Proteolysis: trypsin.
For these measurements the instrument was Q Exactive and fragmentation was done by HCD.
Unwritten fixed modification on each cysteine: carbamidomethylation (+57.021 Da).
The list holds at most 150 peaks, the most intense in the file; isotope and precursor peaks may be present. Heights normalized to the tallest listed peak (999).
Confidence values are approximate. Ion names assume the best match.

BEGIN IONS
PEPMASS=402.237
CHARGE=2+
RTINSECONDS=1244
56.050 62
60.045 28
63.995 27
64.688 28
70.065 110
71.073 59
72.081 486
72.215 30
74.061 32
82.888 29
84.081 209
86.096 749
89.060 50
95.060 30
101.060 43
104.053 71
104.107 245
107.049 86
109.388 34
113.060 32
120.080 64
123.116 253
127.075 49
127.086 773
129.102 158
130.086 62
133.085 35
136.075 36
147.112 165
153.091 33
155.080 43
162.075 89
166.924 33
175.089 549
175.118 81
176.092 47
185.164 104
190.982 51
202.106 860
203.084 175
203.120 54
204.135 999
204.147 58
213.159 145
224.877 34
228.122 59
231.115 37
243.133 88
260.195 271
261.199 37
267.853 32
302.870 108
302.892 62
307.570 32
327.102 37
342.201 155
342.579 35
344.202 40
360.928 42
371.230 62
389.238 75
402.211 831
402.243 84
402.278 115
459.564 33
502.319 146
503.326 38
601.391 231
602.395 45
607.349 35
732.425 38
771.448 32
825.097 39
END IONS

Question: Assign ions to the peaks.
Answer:
147.112: y1 +K
260.195: y2 +L
389.238: y3 +E
502.319: y4 +L
601.391: y5 +V
732.425: y6 +M
203.084: b2 +AM
129.102: y1-H2O
130.086: y1-NH3
371.230: y3-H2O
175.089: a2
342.201: internal-VLE
72.081: Imm-V
84.081: Imm-K-NH3
86.096: Imm-L/I
104.053: Imm-M
176.092: a2 M+1
261.199: y2 M+1
503.326: y4 M+1
602.395: y5 M+1

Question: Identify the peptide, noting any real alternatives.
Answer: AMVLELK
ID confidence: 99%

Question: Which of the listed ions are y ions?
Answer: y1, y2, y3, y4, y5 and y6.

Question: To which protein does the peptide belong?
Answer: NEDD8 ultimate buster 1 (Nub1, P54729), residues 154 to 160.